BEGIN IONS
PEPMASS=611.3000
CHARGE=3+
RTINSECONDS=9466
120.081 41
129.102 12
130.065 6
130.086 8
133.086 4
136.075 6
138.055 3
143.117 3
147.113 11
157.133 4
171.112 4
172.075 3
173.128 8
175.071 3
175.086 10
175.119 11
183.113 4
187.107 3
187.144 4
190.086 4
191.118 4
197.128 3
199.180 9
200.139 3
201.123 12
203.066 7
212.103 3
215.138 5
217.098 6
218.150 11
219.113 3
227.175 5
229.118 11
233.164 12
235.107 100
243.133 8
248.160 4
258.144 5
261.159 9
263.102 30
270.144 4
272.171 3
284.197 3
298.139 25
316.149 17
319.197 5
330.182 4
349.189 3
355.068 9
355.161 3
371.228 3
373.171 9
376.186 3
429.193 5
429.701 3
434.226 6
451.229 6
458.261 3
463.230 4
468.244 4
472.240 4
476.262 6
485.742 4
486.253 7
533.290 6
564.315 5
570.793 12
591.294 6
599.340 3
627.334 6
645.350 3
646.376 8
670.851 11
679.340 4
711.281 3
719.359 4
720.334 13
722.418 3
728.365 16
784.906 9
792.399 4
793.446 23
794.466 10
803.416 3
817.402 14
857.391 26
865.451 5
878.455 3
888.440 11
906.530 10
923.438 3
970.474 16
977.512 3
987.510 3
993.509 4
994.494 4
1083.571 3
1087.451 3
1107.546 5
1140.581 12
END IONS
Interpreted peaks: 147.113 -> y1 +K, 218.150 -> y2 +A, 349.189 -> y3 +M, 463.230 -> y4 +N, 591.294 -> y5 +Q, 720.334 -> y6 +E, 857.391 -> y7 +H, 970.474 -> y8 +L, 485.742 -> y8++, 1140.581 -> y10 +GL, 570.793 -> y10++, 627.334 -> y11++ +L, 670.851 -> y12++ +S, 728.365 -> y13++ +D, 784.906 -> y14++ +I, 263.102 -> b2 +DF, 376.186 -> b3 +I, 129.102 -> y1-H2O, 130.086 -> y1-NH3, 200.139 -> y2-H2O, 201.123 -> y2-NH3, 719.359 -> y13-H2O++, 235.107 -> a2, 143.117 -> int(LG-CO), 171.112 -> int(LG), 175.071 -> int(DS-CO), 199.180 -> int(LL-CO), 203.066 -> int(DS), 227.175 -> int(LL), 229.118 -> int(ID), 233.164 -> int(FI-CO), 258.144 -> int(SLG), 261.159 -> int(FI), 284.197 -> int(LGL), 298.139 -> int(IDS-H2O), 316.149 -> int(IDS), 371.228 -> int(SLGL), 373.171 -> int(DSLG), 120.081 -> Imm-F
Suggested sequence: DFIDSLGLLHEQNMAK picked at isotope +1
Confidence: probable
Modified residues: none | Formula: C80H127N21O26S | Theoretical neutral mass: 1829.8982 Da | Explained intensity: 61% | Cleavages seen: 13 of 15 | Order not shown by the fragments: D1-F2, G7-L8

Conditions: Source organism: Homo sapiens. Recorded for this sample: run type: fraction series; strain: HEK293; material: cells; dose: 250 µg peptide; fraction: 02. Protein cleavage by trypsin. These are HCD spectra.